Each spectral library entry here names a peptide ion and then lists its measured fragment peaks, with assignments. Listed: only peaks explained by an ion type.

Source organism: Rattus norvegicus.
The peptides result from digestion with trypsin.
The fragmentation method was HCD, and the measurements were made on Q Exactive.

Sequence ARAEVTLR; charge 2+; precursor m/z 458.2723
158.092   20 "y1-NH3", 175.118   84 "y1", 187.143   5 "internal-TL-CO", 211.118   49 "b2-NH3", 215.138   4 "internal-TL"
228.144   18 "b2", 271.177   14 "y2-NH3", 389.249   14 "y3", 411.195   4 "b4-NH3", 414.241   21 "y7-NH3²⁺"
422.755   10 "y7²⁺", 428.223   28 "b4", 449.756   12 "precursor-NH3²⁺", 488.317   31 "y4", 499.298   5 "a5"
527.293   21 "b5", 600.344   6 "a6", 610.327   17 "b6-H2O", 617.356   28 "y5", 628.339   57 "b6"
688.396   100 "y6", 713.428   33 "a7", 741.422   39 "b7"
How sure: firm, 99%

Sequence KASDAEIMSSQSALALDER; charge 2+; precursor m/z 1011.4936
175.119   23 "y1", 200.139   9 "b2", 304.161   100 "y2", 384.185   8 "b4-H2O", 402.199   23 "b4"
403.146   17 "internal-SDAE", 419.187   16 "y3", 532.273   10 "y4", 602.278   34 "b6", 603.307   26 "y5"
687.366   12 "a7", 715.359   31 "b7", 716.382   24 "y6", 846.408   22 "b8", 874.456   17 "y8"
933.427   9 "b9", 1002.513   28 "y9", 1002.992   18 "precursor-NH3²⁺", 1089.554   35 "y10", 1176.584   75 "y11"
1307.622   94 "y12", 1420.703   53 "y13", 1549.762   22 "y14", 1620.794   25 "y15", 1822.849   11 "y17"
1823.844   14 "y17 M+1", 1893.891   10 "y18"
How sure: firm, 99%